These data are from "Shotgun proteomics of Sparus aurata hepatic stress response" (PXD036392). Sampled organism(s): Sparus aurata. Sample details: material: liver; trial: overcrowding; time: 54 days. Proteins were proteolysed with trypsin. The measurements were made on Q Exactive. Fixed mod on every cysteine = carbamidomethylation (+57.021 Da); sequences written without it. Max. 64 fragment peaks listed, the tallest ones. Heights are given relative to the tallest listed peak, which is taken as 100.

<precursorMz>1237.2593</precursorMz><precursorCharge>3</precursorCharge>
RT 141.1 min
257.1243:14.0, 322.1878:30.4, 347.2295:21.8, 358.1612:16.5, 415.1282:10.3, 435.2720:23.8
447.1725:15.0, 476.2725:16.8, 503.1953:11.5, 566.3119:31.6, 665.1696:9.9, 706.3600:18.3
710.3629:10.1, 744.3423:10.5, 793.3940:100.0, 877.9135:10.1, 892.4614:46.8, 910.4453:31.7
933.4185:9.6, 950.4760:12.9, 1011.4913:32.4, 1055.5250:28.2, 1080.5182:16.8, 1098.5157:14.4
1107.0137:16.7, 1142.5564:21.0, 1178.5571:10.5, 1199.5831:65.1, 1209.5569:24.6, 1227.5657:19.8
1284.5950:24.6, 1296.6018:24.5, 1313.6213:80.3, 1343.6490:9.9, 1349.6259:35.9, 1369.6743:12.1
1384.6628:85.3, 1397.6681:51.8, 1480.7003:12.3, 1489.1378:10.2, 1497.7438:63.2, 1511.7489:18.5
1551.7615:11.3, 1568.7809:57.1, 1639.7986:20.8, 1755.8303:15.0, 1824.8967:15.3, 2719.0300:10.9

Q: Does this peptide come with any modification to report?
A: No, none to report.

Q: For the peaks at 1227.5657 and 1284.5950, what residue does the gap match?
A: The residue matching the gap of 57.0293 is glycine (G), residue mass 57.0215.

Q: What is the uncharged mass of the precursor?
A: 3708.756 Da, the result of (m/z minus 1.00728) times 3.

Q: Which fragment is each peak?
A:
y_3 +ISK	347.2295
y_4 +E	476.2725
y_6 +TE	706.3600
y_7 +S	793.3940
y_8 +V	892.4614
y_9 +Y	1055.5250
y_10 +S	1142.5564
y_11 +G	1199.5831
y_12 +N	1313.6213
y_13 +A	1384.6628
y_14 +L	1497.7438
y_15 +A	1568.7809
y_18 +GAQ	1824.8967
b_3 +AHI	322.1878
b_4 +L	435.2720
b_5 +M	566.3119
b_8 +SQE	910.4453
b_9 +T	1011.4913
b_10 +S	1098.5157
b_11 +E	1227.5657
b_12 +G	1284.5950
b_13 +L	1397.6681
b_15 +LE	1639.7986
b_16++ +D	877.9135
b_21++	1107.0137
y_12-NH3	1296.6018
y_15-NH3	1551.7615
b_10-H2O	1080.5182
b_11-H2O	1209.5569
a_13	1369.6743
int GAQ	257.1243
int LED	358.1612
int ETSE	447.1725

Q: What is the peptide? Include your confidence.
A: AHILMSQETSEGLLEDMGAQALANGSYVSTEEISK 0.99